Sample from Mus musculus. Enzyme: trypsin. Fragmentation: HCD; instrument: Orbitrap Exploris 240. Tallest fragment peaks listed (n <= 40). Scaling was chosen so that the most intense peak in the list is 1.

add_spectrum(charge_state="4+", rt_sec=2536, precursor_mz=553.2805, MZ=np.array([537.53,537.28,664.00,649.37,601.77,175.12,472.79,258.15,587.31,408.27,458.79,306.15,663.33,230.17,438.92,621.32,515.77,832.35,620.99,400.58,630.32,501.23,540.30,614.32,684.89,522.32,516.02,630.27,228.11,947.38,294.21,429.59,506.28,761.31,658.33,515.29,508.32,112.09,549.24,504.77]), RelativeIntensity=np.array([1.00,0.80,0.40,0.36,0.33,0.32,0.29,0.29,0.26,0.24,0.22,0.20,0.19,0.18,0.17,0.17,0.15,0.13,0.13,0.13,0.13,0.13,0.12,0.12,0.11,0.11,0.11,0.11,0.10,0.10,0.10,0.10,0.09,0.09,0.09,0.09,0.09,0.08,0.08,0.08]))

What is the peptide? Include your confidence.
(tmt)-K(tmt)VEEVRDAM(ox)ENEMR
How sure: 99%

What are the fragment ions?
  112.09 imm R-NH3
  175.12 y1
  230.17 tag ion
  294.21 b1++
  306.15 y2
  400.58 b6+++
  408.27 b3++
  438.92 b7+++
  472.79 b4++
  522.32 b5++
  537.28 parent-CH4SO++++
  537.53 parent-CH4SO++++ isotope
  549.24 y4
  649.37 b7-NH3++
  684.89 b8-NH3++
  761.31 y6-CH4SO
  832.35 y7-CH4SO
  947.38 y8-CH4SO

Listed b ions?
b1, b3, b4, b5, b6 and b7.

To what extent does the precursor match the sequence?
Taking 553.2882 as the calculated m/z, the error equals -13.9 ppm.

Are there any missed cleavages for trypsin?
n = 2; after K1 and R6.

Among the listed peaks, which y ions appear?
y1, y2 and y4.